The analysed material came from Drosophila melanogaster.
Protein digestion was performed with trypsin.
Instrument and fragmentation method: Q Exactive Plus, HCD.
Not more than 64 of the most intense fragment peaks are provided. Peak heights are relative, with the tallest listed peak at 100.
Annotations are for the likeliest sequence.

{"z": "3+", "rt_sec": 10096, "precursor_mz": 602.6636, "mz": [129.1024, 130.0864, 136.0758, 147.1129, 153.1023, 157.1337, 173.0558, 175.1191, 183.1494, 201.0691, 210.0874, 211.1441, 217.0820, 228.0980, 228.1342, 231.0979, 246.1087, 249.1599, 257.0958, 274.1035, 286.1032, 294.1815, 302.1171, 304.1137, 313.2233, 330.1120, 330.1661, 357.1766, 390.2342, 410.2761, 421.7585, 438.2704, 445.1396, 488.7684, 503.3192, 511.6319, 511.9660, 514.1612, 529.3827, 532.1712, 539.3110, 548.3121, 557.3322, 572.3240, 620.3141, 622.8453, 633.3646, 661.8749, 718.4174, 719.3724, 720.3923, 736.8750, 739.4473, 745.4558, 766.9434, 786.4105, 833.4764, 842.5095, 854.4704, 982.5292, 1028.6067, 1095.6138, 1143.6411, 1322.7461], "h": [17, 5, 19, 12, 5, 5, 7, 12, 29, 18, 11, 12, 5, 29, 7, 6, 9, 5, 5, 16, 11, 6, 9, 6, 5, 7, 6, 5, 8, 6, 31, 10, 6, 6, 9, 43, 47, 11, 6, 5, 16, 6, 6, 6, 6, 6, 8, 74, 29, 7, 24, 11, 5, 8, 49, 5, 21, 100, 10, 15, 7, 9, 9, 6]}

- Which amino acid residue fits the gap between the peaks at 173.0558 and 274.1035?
  The residue matching the gap of 101.0477 is threonine (T), residue mass 101.0477.

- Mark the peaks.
  129.1024 y1-18, 130.0864 y1-17, 147.1129 y1, 173.0558 b2, 228.1342 int(LGG), 246.1087 a3, 274.1035 b3, 357.1766 int(IQD), 390.2342 y4, 438.2704 int(PLGGL), 503.3192 y5, 511.6319 y15^3, 511.9660 y15^3 iso1, 539.3110 y10-18^2, 548.3121 y10^2, 633.3646 y12^2, 661.8749 y13^2, 718.4174 y14^2, 739.4473 y7, 766.9434 y15^2, 854.4704 y8, 982.5292 y9, 1095.6138 y10, 1322.7461 y13

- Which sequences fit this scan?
  DGTPLGGLIQDHVISGVK
Probability: 99%
Other possibilities: n/a